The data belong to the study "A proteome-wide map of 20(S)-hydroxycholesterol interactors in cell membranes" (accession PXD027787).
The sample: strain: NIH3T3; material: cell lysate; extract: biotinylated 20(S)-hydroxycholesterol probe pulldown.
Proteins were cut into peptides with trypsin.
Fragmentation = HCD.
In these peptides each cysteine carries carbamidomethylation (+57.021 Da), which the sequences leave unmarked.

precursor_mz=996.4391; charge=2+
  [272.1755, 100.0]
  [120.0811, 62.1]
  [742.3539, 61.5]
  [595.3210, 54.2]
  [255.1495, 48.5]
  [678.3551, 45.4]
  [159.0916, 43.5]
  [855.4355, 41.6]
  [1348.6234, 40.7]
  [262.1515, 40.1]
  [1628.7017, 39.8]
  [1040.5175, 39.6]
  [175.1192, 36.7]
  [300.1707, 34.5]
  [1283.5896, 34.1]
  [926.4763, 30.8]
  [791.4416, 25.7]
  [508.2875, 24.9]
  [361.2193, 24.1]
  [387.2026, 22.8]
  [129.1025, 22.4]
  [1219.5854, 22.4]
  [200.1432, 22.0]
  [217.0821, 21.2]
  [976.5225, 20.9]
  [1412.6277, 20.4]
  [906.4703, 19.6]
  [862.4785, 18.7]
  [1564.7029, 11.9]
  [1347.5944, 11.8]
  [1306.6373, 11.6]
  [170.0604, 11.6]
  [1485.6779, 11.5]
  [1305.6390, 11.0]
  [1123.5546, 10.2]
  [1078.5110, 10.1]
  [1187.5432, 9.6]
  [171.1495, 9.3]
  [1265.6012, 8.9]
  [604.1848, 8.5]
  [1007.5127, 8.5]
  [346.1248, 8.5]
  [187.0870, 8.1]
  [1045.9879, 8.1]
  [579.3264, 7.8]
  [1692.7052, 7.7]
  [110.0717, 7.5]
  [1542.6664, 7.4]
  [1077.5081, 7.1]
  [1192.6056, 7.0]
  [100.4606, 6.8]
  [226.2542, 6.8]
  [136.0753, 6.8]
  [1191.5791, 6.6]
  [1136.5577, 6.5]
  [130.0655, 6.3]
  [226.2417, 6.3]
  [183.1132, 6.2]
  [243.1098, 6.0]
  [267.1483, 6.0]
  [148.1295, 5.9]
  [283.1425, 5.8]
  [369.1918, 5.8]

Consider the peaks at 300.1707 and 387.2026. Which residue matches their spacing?
Gap: 87.0319 | Match: serine (S) | Residue mass: 87.0320

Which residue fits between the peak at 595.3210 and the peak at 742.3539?
The peaks are 147.0329 apart, matching methionine (M) with oxidation with residue mass 147.0354.

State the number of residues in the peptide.
Length: 16 residues.

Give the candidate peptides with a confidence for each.
WLSEECM(ox)NAIM(ox)SFVSR
Match confidence: near certain, 99%
Close rivals: none

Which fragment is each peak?
y1 +R 175.1192
y2 +S 262.1515
y3 +V 361.2193
y4 +F 508.2875
y5 +S 595.3210
y6 +M(ox) 742.3539
y7 +I 855.4355
y8 +A 926.4763
y9 +N 1040.5175
y10 +M(ox) 1187.5432
y11 +C 1347.5944
y14 +SEE 1692.7052
b2 +WL 300.1707
b3 +S 387.2026
y6-CH4SO 678.3551
y7-CH4SO 791.4416
y8-CH4SO 862.4785
y9-CH4SO 976.5225
y10-CH4SO 1123.5546
y11-CH4SO 1283.5896
y12-CH4SO 1412.6277
y14-CH4SO 1628.7017
b3-H2O 369.1918
a2 272.1755
int. SE 217.0821
int. SEE 346.1248
imm(F) 120.0811
imm(W) 159.0916

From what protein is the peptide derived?
Enoyl-CoA delta isomerase 2 (Eci2, Q9WUR2), residues 372 to 387.

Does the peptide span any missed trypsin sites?
Missed cleavages: none.

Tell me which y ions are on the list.
y1, y2, y3, y4, y5, y6, y7, y8, y9, y10, y11 and y14.